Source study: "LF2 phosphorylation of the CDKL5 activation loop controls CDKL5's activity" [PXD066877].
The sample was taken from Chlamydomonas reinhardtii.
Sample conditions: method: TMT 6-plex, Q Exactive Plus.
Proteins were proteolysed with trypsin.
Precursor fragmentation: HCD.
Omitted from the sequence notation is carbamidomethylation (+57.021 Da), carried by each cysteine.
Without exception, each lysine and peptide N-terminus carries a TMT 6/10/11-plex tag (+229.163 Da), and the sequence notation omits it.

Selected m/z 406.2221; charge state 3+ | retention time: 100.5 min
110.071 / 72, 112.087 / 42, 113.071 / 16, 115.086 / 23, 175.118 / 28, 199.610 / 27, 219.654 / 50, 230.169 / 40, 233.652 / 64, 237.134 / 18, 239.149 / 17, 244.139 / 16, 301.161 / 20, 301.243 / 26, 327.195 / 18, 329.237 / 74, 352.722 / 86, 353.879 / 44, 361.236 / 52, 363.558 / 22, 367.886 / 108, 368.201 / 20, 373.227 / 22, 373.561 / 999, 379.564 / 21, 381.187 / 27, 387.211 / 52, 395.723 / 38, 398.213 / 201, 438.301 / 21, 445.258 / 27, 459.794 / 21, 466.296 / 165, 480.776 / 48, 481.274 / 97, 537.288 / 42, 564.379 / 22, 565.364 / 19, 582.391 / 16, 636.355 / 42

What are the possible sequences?
VHVRPGS(ph)R
Estimated probability: 99%

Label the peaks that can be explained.
110.071  immonium H
112.087  immonium R-NH3
175.118  y1+
199.610  y4-H3PO4++
230.169  cleaved tag
233.652  b2++
237.134  int. HV
244.139  y2-H3PO4+
301.161  y3-H3PO4+
301.243  a1+
327.195  y6-H3PO4++
329.237  b1+
352.722  b4-NH3++
361.236  b4++
373.561  precursor-H3PO4+++
395.723  y7-H3PO4++
398.213  y4-H3PO4+
438.301  a2+
466.296  b2+
565.364  b3+

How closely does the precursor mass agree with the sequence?
Using the theoretical m/z of 406.2220, one obtains an error of +0.3 ppm.

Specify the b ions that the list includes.
b1, b2, b3 and b4.